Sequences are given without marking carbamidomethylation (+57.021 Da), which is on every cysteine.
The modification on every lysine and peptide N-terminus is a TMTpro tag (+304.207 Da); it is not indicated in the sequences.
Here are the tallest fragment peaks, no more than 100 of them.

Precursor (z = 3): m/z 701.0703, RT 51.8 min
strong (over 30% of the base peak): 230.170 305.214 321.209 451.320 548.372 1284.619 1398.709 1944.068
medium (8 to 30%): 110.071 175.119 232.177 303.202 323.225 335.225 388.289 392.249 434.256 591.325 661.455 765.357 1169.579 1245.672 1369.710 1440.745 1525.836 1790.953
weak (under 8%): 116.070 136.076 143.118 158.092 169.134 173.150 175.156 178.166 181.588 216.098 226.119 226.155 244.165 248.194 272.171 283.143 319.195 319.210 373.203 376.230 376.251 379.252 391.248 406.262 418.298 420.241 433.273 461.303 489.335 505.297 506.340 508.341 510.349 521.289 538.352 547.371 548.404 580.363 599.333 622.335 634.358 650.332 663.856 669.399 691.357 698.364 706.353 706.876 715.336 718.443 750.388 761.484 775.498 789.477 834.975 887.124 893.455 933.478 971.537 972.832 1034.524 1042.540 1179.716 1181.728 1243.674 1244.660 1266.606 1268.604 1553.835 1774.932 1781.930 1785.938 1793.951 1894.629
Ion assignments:
451.320  y1
548.372  y2
661.455  y3
775.498  y4
434.256  b1
521.289  b2
650.332  b3
765.357  b4
599.333  b5^2
663.856  b6^2
1440.745  b7
1553.835  b8
406.262  a1
622.335  a3
1525.836  a8
789.477  internal-KENL
305.214  cleaved tag
Candidate: ESEDKENLPK
Confidence in the match: 99%
Mods: only the fixed ones
Molecular formula: C73[13C]21H156N16[15N]6O30
Calculated mass: 2100.1884 Da
Intensity explained: 33%
Bond coverage: 9 of 9
Protein: Serine/threonine-protein phosphatase 4 regulatory subunit 3B (Ppp4r3b, Q922R5)
Position in protein: 724-733
Species: Mus musculus
Measured neutral mass: 2100.189 Da

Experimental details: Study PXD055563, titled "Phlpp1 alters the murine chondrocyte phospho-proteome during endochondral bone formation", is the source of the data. Sample source (organism): Mus musculus. The sample: material: chondrocytes; extract: total protein (unenriched); fraction: 08. The proteins underwent trypsin digestion. The peptides were measured on Orbitrap Fusion Lumos.